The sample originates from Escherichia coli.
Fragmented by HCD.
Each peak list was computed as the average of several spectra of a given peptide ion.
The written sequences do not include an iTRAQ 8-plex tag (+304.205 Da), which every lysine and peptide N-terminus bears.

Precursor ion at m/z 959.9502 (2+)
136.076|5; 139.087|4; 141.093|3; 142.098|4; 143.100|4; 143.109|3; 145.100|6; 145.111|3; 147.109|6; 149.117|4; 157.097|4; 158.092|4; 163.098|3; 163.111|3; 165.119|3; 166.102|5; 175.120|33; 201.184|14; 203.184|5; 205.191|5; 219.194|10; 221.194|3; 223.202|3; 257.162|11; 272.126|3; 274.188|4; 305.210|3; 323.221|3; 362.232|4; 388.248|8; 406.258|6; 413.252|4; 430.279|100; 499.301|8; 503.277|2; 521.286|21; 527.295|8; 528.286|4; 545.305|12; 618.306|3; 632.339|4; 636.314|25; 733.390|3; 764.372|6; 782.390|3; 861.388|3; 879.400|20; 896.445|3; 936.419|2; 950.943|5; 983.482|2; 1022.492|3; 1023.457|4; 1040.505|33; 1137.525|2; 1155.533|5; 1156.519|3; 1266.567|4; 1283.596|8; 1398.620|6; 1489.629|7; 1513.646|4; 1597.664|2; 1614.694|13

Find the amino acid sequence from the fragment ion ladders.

Precursor: m/z 959.9502; charge: 2+; neutral mass: 1917.886 Da.

Stepping through the y ions from the C-terminus, beginning from water plus a proton (19.018):
y1 175.120: +156.102 = R
y2 274.188: +99.068 = V
y 430.279: +156.091 = tentatively R, or G + V, order unknown
y 545.305: +115.026 = maybe D
y 632.339: +87.034 = S
y 733.390: +101.051 = T
y 896.445: +163.055 = Y
y 983.482: +87.037 = S
y 1040.505: +57.023 = G
y 1155.533: +115.028 = maybe D
y 1283.596: +128.063 = Q
y 1398.620: +115.024 = D
y 1513.646: +115.026 = D
How far from the last y ion to MH+? 405.25 = T with the terminal +304.21

Beginning at a proton (1.007), read the b ions from the N-terminus:
b1 406.258: +405.251 = T with the terminal +304.21
b2 521.286: +115.028 = D
b3 636.314: +115.028 = D
b4 764.372: +128.058 = Q
b5 879.400: +115.028 = maybe D
b6 936.419: +57.019 = G
b7 1023.457: +87.038 = S
b 1489.629: +466.172 = unidentified residues

So far the sequence reads TDDQ[115.028 Da]GSYTS[115.026 Da][156.091 Da]VR, with masses in place of the unread parts.

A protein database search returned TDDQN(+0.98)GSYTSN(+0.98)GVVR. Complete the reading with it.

115.028: N(+0.98), 115.027 by calculation
115.026: N(+0.98), 115.027 by calculation
156.091: GV, 156.090 by calculation
Whole peptide: calculated 1917.886 Da, measured 1917.886.

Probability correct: 99%
Annotation:
ion	m/z
Imm-Y	136.076
int GV	157.097
y1-NH3	158.092
y1	175.120
y2-NH3	257.162
int N(+0.98)GV	272.126
y2	274.188
cleaved tag	305.210
b1	406.258
y4-NH3	413.252
y4	430.279
b2-H2O	503.277
b2	521.286
y5	545.305
b3-H2O	618.306
y6	632.339
b3	636.314
y7	733.390
b4	764.372
b5-H2O	861.388
b5	879.400
y8	896.445
b6	936.419
precursor-H2O 2+	950.943
y9	983.482
y10-H2O	1022.492
b7	1023.457
y10	1040.505
y11-H2O	1137.525
y11	1155.533
y11 isotope	1156.519
y12-NH3	1266.567
y12	1283.596
y13	1398.620
b11	1489.629
y14	1513.646